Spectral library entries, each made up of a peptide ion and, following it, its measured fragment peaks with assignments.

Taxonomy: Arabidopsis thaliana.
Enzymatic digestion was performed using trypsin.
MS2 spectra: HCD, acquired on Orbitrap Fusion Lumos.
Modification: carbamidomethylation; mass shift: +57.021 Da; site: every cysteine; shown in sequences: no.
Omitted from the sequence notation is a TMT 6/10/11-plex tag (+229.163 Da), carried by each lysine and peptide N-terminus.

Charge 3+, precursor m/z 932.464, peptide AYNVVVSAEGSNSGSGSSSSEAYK
148.642	8	?
148.652	7	?
178.308	12	?
230.170	15	whole tag
339.195	6	?
345.198	11	?
376.276	41	y1
388.729	15	?
416.271	8	?
444.266	17	?
464.272	6	b2
472.775	9	?
539.340	33	y2
578.314	22	b3
610.377	30	y3
649.389	11	a4
677.383	56	b4
739.420	14	y4
776.452	65	b5
826.452	21	y5
875.520	47	b6
892.502	7	?
901.011	100	?
913.485	15	y6
944.543	6	b7-H2O
962.553	17	b7
1000.515	19	y7
1015.578	9	b8-H2O
1033.589	9	b8
1087.550	9	y8
1144.571	17	y9
1162.633	16	b9
1163.635	16	b9 13C
1220.659	6	?
1231.601	8	y10
1288.623	13	y11
1357.753	12	?
1375.660	5	y12
1376.659	8	y12 13C
1421.745	10	?
Reliability: secure, 99%